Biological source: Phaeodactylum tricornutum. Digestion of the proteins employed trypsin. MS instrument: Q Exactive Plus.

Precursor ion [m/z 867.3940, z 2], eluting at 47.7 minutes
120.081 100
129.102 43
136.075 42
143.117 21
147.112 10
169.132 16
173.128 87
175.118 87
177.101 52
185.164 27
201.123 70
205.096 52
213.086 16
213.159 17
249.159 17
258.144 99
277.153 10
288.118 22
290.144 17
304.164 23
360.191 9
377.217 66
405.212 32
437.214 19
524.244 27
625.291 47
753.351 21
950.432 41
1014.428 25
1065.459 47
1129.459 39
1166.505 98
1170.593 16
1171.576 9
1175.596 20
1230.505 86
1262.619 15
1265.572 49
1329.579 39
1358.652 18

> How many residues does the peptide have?
It contains 15 residues.

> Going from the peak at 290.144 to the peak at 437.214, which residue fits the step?
Observed difference: 147.070. Matching residue: phenylalanine (F). Residue mass: 147.068.

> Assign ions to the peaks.
* 175.12 = y_1 +R
* 290.14 = y_2 +D
* 437.21 = y_3 +F
* 524.24 = y_4 +S
* 625.29 = y_5 +T
* 753.35 = y_6 +Q
* 1014.43 = y_8 +M[Oxidation]N
* 1129.46 = y_9 +D
* 1230.51 = y_10 +T
* 1329.58 = y_11 +V
* 201.12 = b_2 +SL
* 258.14 = b_3 +G
* 405.21 = b_4 +F
* 950.43 = y_8-CH4SO
* 1065.46 = y_9-CH4SO
* 1166.51 = y_10-CH4SO
* 1265.57 = y_11-CH4SO
* 173.13 = a_2
* 377.22 = a_4
* 177.10 = GF-CO internal
* 205.10 = GF internal
* 304.16 = GFV internal
* 120.08 = imm. F

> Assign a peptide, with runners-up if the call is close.
* SLGFVTDM[Oxidation]NQTSFDR 0.99

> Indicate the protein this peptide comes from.
Biotin carboxylase (ACC2, B7GEB5), residues 1363 to 1377.